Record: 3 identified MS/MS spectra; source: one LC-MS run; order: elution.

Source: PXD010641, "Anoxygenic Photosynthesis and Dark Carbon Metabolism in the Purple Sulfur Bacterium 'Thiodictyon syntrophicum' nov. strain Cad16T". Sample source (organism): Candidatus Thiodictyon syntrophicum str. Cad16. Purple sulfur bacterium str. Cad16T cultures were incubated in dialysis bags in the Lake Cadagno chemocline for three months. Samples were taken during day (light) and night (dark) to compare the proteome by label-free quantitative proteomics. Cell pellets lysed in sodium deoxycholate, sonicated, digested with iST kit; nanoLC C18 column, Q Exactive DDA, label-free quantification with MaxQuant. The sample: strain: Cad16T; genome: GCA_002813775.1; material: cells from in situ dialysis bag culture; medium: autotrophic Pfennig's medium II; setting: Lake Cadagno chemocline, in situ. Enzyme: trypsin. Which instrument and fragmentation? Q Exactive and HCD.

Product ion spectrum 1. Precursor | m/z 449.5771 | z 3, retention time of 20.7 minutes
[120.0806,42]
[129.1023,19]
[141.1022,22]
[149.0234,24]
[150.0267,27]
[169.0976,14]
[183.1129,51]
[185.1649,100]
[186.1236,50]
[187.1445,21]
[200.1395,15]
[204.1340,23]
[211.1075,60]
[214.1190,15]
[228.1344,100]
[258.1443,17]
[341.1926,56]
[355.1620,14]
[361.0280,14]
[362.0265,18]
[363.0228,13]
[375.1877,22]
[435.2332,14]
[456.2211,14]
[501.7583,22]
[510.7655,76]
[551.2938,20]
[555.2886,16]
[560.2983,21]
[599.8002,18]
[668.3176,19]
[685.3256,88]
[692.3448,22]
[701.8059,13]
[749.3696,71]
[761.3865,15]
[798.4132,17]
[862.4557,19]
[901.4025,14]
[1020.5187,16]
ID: LNVGTIGHVDHGK
Estimated probability: 0.99
Source protein: Elongation factor Tu (tuf, A0A2K8UDK2)
Neutral mass: 1345.709 Da
Matched peaks: 228.1344 -> b2; 510.7655 -> y10(2+); 749.3696 -> y7; 211.1075 -> b2-NH3; 341.1926 -> y3; 186.1236 -> y2-H2O; 204.1340 -> y2; 692.3448 -> y6; 375.1877 -> y7(2+); 501.7583 -> y10-H2O(2+); 560.2983 -> y11(2+); 551.2938 -> y11-H2O(2+); 862.4557 -> y8; 129.1023 -> y1-H2O; 258.1443 -> internal VGT; 555.2886 -> y5; 1020.5187 -> y10; 200.1395 -> a2; 214.1190 -> internal NV; 456.2211 -> y4

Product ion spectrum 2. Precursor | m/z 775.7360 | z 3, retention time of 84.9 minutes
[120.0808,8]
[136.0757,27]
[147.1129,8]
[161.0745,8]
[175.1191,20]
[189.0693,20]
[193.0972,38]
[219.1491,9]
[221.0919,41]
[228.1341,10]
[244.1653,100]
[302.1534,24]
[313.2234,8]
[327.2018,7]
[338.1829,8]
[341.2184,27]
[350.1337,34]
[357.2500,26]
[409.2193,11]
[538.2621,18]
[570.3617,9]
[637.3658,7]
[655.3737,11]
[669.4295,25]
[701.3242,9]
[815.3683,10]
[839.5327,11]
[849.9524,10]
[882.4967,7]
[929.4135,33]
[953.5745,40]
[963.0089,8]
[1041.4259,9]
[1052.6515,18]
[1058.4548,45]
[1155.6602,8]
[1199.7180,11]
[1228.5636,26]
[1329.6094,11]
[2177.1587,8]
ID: IGVAIGSGIGGITGIENNYEAYR with an M+1 precursor
Estimated probability: 0.99
Source protein: 3-oxoacyl-[acyl-carrier-protein] synthase 2 (THSYN_16075, A0A2K8U9S1)
Neutral mass: 2324.186 Da (M+1 peak)
Matched peaks: 1058.4548 -> y8; 929.4135 -> y7; 136.0757 -> imm Y; 341.2184 -> b4; 1228.5636 -> y10; 175.1191 -> y1; 538.2621 -> y4; 655.3737 -> b8; 409.2193 -> y3; 1329.6094 -> y11; 815.3683 -> y6; 228.1341 -> internal GVA; 1041.4259 -> y8-NH3; 701.3242 -> y5; 313.2234 -> a4; 338.1829 -> y2; 882.4967 -> b11; 637.3658 -> b8-H2O

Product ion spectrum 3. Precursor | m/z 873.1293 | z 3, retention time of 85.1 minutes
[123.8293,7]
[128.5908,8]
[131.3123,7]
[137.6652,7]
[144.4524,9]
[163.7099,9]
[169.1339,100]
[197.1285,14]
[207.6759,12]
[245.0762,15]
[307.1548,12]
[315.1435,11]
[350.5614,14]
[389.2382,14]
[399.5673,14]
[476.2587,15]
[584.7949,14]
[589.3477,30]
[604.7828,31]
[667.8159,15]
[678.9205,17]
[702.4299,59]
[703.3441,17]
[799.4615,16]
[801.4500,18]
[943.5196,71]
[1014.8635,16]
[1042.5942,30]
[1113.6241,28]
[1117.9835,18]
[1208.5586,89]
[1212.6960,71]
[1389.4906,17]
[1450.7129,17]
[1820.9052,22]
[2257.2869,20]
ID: HGPLALIDEDM(ox)PVVAVAANNALLEK with an M+1 precursor
Estimated probability: 0.90
Source protein: Glutamine--fructose-6-phosphate aminotransferase [isomerizing] (glmS, A0A2K8UG33)
Neutral mass: 2616.366 Da (M+1 peak)
Matched peaks: 169.1339 -> internal PV-CO; 1208.5586 -> b11; 1212.6960 -> y12; 943.5196 -> y9; 702.4299 -> b7; 604.7828 -> b11(2+); 589.3477 -> b6; 1042.5942 -> y10; 1113.6241 -> y11; 801.4500 -> y7; 476.2587 -> b5; 245.0762 -> internal DE; 197.1285 -> internal PV; 389.2382 -> y3